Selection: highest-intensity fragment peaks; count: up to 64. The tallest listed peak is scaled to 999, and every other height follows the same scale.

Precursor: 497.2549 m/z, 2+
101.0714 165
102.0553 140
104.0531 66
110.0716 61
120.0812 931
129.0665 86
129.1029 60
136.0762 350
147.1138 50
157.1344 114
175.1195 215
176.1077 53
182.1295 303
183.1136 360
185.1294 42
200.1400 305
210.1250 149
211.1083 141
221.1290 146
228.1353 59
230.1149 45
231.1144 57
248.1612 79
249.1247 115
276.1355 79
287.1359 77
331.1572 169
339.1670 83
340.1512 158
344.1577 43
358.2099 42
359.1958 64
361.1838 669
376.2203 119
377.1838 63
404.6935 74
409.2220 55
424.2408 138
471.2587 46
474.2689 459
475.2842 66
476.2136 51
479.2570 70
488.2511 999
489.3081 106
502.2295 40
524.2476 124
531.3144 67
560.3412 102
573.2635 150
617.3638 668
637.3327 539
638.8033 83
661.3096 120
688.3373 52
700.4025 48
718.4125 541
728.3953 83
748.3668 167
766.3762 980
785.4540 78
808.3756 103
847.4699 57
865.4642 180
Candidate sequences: {"QVEYLGER": "99%"}
Molecular formula: C43H68N12O15
Monoisotopic mass: 992.4927 Da
Precursor error: +2.6 ppm
Matched intensity: 48%
Protein: Tryptophanase (tnaA, Q729Z3)
Protein positions: 326-333
Protein's organism: Nitratidesulfovibrio vulgaris
Measured neutral mass: 992.495 Da
Stretches of unproven order: Q1-V2, G6-E7
Matched peaks: y_1 +R (175.1195) | y_3 +GE (361.1838) | y_4 +L (474.2689) | y_5 +Y (637.3327) | y_6 +E (766.3762) | b_2 +QV (228.1353) | y_2-NH3 (287.1359) | y_3-NH3 (344.1577) | y_6-H2O (748.3668) | b_2-H2O (210.1250) | b_2-NH3 (211.1083) | b_3-H2O (339.1670) | b_3-NH3 (340.1512) | b_4-H2O (502.2295) | a_1 (101.0714) | a_2 (200.1400) | p-H2O++ (488.2511) | imm E (102.0553) | imm Y (136.0762)
Further peaks fit a co-eluting peptide: GAFTGAIQTK (2+, m/z 497.28): b_2 (129.0665) | y_1 (147.1138) | y_2 (248.1612) | b_3 (276.1355) | y_3 (376.2203) | b_4 (377.1838) | y_4 (489.3081) | y_5 (560.3412) | y_6 (617.3638) | y_7 (718.4125)

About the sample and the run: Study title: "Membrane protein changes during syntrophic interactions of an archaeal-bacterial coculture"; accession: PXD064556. The study covers Nitratidesulfovibrio vulgaris str. Hildenborough and Methanococcus maripaludis S2. Experimental condition: material: whole cells; medium: CCMA medium, anaerobic, 37 °C; time: stationary phase. Proteins were cut into peptides with trypsin. MS2 spectra: HCD, acquired on Orbitrap Exploris 480.